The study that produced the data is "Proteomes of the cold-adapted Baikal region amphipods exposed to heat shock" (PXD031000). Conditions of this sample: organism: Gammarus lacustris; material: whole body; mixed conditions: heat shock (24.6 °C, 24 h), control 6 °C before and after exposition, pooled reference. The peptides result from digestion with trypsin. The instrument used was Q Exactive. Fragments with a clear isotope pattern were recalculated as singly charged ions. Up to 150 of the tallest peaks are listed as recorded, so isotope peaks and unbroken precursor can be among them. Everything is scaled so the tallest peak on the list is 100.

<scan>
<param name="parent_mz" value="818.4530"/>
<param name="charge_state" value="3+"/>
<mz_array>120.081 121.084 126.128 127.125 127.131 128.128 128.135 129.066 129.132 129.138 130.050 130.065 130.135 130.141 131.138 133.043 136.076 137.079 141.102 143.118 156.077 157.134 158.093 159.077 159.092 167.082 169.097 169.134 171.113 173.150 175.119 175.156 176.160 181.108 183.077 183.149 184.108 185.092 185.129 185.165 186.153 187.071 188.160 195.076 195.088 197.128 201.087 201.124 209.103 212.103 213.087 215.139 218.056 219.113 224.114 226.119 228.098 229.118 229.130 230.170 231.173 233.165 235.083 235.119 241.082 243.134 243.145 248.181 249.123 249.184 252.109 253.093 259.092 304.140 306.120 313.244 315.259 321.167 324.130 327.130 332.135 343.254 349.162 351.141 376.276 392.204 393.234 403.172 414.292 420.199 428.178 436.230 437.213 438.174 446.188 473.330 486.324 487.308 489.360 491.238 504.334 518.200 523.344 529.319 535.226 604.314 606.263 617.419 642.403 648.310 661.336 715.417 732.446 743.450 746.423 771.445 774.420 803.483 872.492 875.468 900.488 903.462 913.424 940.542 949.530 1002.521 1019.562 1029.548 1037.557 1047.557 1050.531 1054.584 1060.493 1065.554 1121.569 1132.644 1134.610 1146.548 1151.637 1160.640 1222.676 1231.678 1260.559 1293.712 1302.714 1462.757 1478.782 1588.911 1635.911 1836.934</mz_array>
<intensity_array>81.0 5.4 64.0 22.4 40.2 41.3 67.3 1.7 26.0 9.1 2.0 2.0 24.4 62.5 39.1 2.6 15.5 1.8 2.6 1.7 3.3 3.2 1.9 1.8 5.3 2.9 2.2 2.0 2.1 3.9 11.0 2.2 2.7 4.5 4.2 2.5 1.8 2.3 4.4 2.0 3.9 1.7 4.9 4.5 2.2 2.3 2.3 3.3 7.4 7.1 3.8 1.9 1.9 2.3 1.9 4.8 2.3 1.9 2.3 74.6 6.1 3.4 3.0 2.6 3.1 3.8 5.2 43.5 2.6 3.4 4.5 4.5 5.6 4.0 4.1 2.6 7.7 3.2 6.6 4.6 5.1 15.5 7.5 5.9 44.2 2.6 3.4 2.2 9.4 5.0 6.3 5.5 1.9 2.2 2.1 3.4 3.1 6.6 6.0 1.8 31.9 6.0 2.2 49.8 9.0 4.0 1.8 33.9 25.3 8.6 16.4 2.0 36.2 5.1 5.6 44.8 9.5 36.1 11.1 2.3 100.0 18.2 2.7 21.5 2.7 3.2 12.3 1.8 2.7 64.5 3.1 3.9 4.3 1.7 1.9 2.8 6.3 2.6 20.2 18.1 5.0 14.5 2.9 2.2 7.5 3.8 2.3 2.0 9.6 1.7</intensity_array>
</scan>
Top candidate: (tmt)-LADLEEFIAAPNHADIQK(tmt) 0.99
Molecular formula: C105[13C]8H179N25[15N]2O33
Monoisotopic mass: 2452.3368 Da
Bonds covered: 17 of 17
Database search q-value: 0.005
Observed mass: 2452.337 Da
Fragment matches:
m/z 376.276: y1
m/z 504.334: y2
m/z 617.419: y3
m/z 732.446: y4
m/z 803.483: y5
m/z 940.542: y6
m/z 1054.584: y7
m/z 1151.637: y8
m/z 1222.676: y9
m/z 1293.712: y10
m/z 343.254: b1
m/z 414.292: b2
m/z 529.319: b3
m/z 642.403: b4
m/z 771.445: b5
m/z 900.488: b6
m/z 1047.557: b7
m/z 1160.640: b8
m/z 1231.678: b9
m/z 1302.714: b10
m/z 1836.934: b15
m/z 486.324: y2-H2O
m/z 487.308: y2-NH3
m/z 715.417: y4-NH3
m/z 1037.557: y7-NH3
m/z 1134.610: y8-NH3
m/z 1029.548: b7-H2O
m/z 315.259: a1
m/z 743.450: a5
m/z 872.492: a6
m/z 1019.562: a7
m/z 1132.644: a8
m/z 141.102: internal-AP-CO
m/z 157.134: internal-IA-CO
m/z 159.077: internal-AD-CO
m/z 169.097: internal-AP
m/z 181.108: internal-HA-CO
m/z 184.108: internal-PN-CO
m/z 185.129: internal-IA
m/z 187.071: internal-AD
m/z 201.124: internal-DL-CO
m/z 209.103: internal-HA
m/z 212.103: internal-PN
m/z 215.139: internal-LE-CO
m/z 224.114: internal-NH-CO
m/z 229.118: internal-DL
m/z 241.082: internal-EE-H2O
m/z 243.134: internal-LE
m/z 252.109: internal-NH
m/z 259.092: internal-EE
m/z 324.130: internal-HAD
m/z 349.162: internal-PNH
m/z 420.199: internal-APNH
m/z 437.213: internal-HADI
m/z 438.174: internal-NHAD
m/z 535.226: internal-PNHAD
m/z 648.310: internal-PNHADI
m/z 120.081: immonium F
m/z 230.170: intact tag
m/z 126.128: reporter ion
m/z 127.125: reporter ion
m/z 127.131: reporter ion
m/z 128.128: reporter ion
m/z 128.135: reporter ion
m/z 129.132: reporter ion
m/z 129.138: reporter ion
m/z 130.135: reporter ion
m/z 130.141: reporter ion
m/z 131.138: reporter ion
m/z 121.084: immonium F M+1
m/z 231.173: intact tag M+1